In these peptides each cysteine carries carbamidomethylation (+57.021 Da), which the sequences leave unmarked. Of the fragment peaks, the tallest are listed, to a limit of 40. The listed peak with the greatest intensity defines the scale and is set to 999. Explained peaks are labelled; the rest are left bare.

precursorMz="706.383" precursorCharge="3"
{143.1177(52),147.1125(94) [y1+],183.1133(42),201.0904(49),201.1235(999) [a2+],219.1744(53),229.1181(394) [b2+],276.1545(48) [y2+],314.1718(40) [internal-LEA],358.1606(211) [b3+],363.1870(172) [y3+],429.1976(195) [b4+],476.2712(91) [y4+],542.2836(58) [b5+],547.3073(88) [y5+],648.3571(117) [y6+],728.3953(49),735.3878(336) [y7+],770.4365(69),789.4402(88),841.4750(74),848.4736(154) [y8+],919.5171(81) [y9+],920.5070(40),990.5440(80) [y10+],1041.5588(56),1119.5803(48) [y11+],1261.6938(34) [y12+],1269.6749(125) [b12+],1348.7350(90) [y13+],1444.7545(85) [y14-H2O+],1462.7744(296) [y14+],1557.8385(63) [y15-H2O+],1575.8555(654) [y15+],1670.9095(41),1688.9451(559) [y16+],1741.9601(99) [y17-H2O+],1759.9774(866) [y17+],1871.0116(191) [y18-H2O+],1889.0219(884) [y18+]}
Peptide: DLEALLNSK[+14.0157]EAALSTALSEK
Conf.: 0.85
Lower-ranked matches: something else, 0.15
Theoretical neutral mass: 2116.1263 Da
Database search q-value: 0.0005
Protein match: Prelamin-A/C (LMNA, P02545)
Organism: Homo sapiens
Residues the ladder does not order: D1-L2

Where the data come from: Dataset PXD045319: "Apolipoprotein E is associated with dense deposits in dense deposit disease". This one is from Homo sapiens. Recorded for this sample: material: laser-microdissected glomeruli (FFPE kidney biopsy); clinical group: C3 glomerulonephritis. Proteins were digested with trypsin.